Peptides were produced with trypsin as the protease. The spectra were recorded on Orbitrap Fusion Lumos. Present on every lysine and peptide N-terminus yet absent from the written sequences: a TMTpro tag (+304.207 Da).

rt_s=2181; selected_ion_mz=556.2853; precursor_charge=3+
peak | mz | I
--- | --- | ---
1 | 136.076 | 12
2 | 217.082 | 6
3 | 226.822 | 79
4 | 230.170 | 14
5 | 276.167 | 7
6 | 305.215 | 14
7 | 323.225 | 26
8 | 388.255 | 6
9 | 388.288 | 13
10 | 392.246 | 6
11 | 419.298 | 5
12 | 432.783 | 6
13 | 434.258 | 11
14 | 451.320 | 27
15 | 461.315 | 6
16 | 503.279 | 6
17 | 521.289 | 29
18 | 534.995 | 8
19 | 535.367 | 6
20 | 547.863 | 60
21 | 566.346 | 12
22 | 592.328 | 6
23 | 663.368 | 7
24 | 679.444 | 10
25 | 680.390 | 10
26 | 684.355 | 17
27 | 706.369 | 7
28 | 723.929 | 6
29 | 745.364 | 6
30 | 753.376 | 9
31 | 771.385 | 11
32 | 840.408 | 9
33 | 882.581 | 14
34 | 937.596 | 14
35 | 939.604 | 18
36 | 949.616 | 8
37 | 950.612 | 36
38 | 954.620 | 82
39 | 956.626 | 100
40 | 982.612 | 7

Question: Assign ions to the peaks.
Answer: 451.320 = y1; 566.346 = y2; 680.390 = y3; 434.258 = b1; 521.289 = b2; 684.355 = b3; 771.385 = b4; 663.368 = y3-17; 503.279 = b2-18; 753.376 = b4-18; 840.408 = b5-18; 136.076 = imm Y; 305.215 = tag ion

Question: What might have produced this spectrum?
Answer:
1. ESYSSENDK [very high, 99%]

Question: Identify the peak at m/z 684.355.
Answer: The peak at m/z 684.355 is the ion b3, which here means the first 3 residues (ESY), charge 1+.

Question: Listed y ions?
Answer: y1, y2 and y3.